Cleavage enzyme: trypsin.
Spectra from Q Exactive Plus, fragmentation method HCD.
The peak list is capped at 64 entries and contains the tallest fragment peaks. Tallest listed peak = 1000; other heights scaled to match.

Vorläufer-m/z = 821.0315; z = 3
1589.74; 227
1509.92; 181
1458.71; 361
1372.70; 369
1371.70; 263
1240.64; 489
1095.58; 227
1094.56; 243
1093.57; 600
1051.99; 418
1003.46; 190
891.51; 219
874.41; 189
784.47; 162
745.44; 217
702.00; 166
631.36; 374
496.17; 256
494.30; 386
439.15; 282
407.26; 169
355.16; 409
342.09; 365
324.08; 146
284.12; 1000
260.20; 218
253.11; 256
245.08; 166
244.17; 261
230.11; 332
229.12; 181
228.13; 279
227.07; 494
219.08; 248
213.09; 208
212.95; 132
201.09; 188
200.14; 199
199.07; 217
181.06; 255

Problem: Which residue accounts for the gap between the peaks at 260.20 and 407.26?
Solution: The peaks are 147.06 apart, matching phenylalanine (F) with residue mass 147.07.

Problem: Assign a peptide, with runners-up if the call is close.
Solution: {"EDDPGEAASMSMFSDFLHSFLK": "very high, 99%"}

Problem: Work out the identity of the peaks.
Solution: 284.12 (int(PGE)); 1093.57 (y9); 227.07 (b2-H2O); 1240.64 (y10); 355.16 (int(PGEA)); 494.30 (y4); 631.36 (y5); 1372.70 (y11 isotope); 342.09 (b3-H2O); 1458.71 (y12); 230.11 (int(AAS)); 439.15 (b4-H2O); 1371.70 (y11); 496.17 (b5-H2O); 219.08 (int(SM)); 1589.74 (y13); 891.51 (y7); 260.20 (y2); 213.09 (int(DP)); 874.41 (y15 2+); 201.09 (int(EA)); 407.26 (y3); 245.08 (b2)